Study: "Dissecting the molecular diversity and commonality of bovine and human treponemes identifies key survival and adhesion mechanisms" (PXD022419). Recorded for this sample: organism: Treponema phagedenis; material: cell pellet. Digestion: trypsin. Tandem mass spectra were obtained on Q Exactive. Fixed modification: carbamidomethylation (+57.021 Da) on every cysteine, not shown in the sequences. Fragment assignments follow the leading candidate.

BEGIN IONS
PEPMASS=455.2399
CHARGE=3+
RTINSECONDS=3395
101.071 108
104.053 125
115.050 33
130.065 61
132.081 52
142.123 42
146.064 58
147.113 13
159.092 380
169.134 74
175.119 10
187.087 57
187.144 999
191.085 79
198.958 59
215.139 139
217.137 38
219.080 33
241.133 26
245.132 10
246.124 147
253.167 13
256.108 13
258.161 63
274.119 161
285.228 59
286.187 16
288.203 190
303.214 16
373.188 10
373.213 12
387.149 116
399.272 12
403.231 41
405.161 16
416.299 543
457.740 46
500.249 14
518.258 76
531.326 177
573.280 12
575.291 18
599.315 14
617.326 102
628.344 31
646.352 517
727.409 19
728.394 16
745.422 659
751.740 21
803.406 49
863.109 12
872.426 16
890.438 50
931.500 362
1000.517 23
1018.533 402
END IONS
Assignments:
147.113 y1
303.214 y2
416.299 y3
531.326 y4
646.352 y5
745.422 y6
373.213 y6^2
931.500 y7
1018.533 y8
575.291 y9^2
215.139 b2
286.187 y2-NH3
399.272 y3-NH3
628.344 y5-H2O
727.409 y6-H2O
728.394 y6-NH3
457.740 y7-NH3^2
1000.517 y8-H2O
187.144 a2
191.085 int MS-CO
217.137 int LM-CO
219.080 int MS
245.132 int LM
246.124 int SW-CO
256.108 int SW-H2O
274.119 int SW
373.188 int SWV
387.149 int MSW-H2O
405.161 int MSW
500.249 int DDIR
104.053 imm. M
159.092 imm. W
Possible identities:
  TLMSWVDDIRK 0.99
Precursor error: +1.0 ppm
Bonds covered: 9 of 10
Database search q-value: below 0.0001
Order taken from the database: T1-L2